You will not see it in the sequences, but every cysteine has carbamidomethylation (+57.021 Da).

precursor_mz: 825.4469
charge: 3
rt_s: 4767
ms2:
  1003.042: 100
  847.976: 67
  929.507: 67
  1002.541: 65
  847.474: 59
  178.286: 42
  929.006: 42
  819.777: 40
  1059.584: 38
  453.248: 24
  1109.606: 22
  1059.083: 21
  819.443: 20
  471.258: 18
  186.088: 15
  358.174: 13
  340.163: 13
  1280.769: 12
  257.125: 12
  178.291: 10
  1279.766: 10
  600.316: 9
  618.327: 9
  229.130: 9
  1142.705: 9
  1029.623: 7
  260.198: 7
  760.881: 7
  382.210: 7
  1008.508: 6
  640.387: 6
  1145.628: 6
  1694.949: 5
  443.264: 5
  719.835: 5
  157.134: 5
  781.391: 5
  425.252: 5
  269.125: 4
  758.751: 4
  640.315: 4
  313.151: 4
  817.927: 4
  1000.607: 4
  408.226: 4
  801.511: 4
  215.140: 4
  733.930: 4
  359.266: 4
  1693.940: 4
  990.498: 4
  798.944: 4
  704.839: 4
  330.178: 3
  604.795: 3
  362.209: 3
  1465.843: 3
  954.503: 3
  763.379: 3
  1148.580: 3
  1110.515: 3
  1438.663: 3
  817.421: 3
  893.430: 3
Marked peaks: b3 = 186.088, internal-TL = 215.140, a4 = 229.130, b4 = 257.125, y2 = 260.198, a5 = 330.178, b5-18 = 340.163, b5 = 358.174, y3 = 359.266, internal-TLF = 362.209, a6 = 443.264, b6-18 = 453.248, b6 = 471.258, b7-18 = 600.316, b7 = 618.327, y11^2 = 640.387, b8-18 = 763.379, b8 = 781.391, y13^2 = 798.944, y7 = 801.511, precursor-18^3 = 819.443, precursor-17^3 = 819.777, y14^2 = 847.474, y14^2 isotope = 847.976, y15^2 = 929.006, y15^2 isotope = 929.507, y16^2 = 1002.541, y16^2 isotope = 1003.042, y9 = 1029.623, y17^2 = 1059.083, y17^2 isotope = 1059.584, y18^2 = 1109.606, y10 = 1142.705, y11 = 1279.766, y11 isotope = 1280.769, y12 = 1465.843, y14 = 1693.940, y14 isotope = 1694.949
Proposed sequence: GGAATLFYPMWHLEVESLLVLK (99%)
Modified residues: none; Molecular formula: C118H180N26O30S; Monoisotopic mass: 2473.3079 Da; Error: +4.4 ppm; Share of listed intensity explained: 83%; From protein: Ribonucleoside-diphosphate reductase 1 subunit alpha (nrdA, P00452); Observed mass: 2473.319 Da; Order not shown by the fragments: G1-A3, E14-V15, E16-L19, L21-K22

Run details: Sample organism: Escherichia coli. Experimental condition: fraction: peptide SEC fraction 6. Protease for the digest: trypsin. MS/MS on Orbitrap Fusion Lumos, fragmentation by HCD.